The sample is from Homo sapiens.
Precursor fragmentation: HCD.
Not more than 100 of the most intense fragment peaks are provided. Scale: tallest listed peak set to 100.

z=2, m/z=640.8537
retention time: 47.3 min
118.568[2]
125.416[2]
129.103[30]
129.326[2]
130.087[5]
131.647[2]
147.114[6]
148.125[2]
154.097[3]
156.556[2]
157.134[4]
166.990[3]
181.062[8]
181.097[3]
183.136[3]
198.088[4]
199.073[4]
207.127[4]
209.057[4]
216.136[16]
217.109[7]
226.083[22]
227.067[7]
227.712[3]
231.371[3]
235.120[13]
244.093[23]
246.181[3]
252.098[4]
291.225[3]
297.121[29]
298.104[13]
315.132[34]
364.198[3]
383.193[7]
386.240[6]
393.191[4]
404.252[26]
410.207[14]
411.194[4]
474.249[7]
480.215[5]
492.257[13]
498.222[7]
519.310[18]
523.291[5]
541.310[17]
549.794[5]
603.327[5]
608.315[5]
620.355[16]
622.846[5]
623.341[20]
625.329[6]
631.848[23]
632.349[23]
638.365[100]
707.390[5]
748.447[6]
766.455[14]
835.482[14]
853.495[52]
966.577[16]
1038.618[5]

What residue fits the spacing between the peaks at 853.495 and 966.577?
That is a gap of 113.082, so it matches leucine or isoleucine (L/I) (residue mass 113.084).

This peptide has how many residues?
The peptide has 12 residues.

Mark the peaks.
- 129.10: y1-H2O
- 130.09: y1-NH3
- 147.11: y1
- 216.14: int(SK)
- 226.08: b2-H2O
- 227.07: b2-NH3
- 235.12: int(PH)
- 244.09: b2
- 246.18: y2
- 297.12: b3-H2O
- 298.10: b3-NH3
- 315.13: b3
- 386.24: y4-H2O
- 393.19: int(PHGT)
- 404.25: y4
- 410.21: b4-H2O
- 411.19: b4-NH3
- 492.26: int(PHGTV)
- 498.22: b5-NH3
- 519.31: y10++
- 541.31: y5
- 620.36: y6-H2O
- 625.33: b6-H2O
- 631.85: p-H2O++
- 632.35: p-NH3++
- 638.37: y6
- 748.45: y7-H2O
- 766.46: y7
- 835.48: y8-H2O
- 853.50: y8
- 966.58: y9

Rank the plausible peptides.
QDALSKPHGTVK, very strong, 99%